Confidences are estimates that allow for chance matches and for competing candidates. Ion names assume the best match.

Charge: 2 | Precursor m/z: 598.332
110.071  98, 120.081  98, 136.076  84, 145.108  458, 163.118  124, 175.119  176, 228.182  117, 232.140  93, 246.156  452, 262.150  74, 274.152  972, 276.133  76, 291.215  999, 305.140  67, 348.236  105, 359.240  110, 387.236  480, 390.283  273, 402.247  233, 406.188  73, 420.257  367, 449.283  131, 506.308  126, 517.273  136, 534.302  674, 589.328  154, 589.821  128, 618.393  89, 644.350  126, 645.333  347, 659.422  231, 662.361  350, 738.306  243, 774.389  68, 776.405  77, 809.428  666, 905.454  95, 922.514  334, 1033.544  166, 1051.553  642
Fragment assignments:
m/z 291.215: y1 +K[iTRAQ4plex]
m/z 420.257: y2 +E
m/z 809.428: y5 +FQN
m/z 922.514: y6 +I
m/z 274.152: b1 +[iTRAQ4plex]-E
m/z 387.236: b2 +I
m/z 534.302: b3 +F
m/z 662.361: b4 +Q
m/z 776.405: b5 +N
m/z 905.454: b6 +E
m/z 402.247: y2-H2O
m/z 517.273: y3-NH3
m/z 644.350: b4-H2O
m/z 645.333: b4-NH3
m/z 246.156: a1
m/z 359.240: a2
m/z 506.308: a3
m/z 589.328: parent-H2O 2+
m/z 589.821: parent-NH3 2+
m/z 276.133: FQ internal
m/z 120.081: imm F
m/z 145.108: tag ion
Putative peptide: [iTRAQ4plex]-EIFQNEK[iTRAQ4plex]
Certainty: secure, 99%
Next best: none found
Elemental formula: C48[13C]6H86N12[15N]2O16
Calculated mass: 1194.6488 Da
Bonds covered: 6 of 6
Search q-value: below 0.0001
Neutral mass: 1194.649 Da
Stretches of unproven order: none

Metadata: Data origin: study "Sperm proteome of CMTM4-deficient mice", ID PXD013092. Species sampled: Mus musculus. Conditions of this sample: material: sperm; itraq mix: Cmtm4 knockout and wild type. Enzyme used for proteolysis: trypsin. Measurements were performed with Q Exactive as the instrument.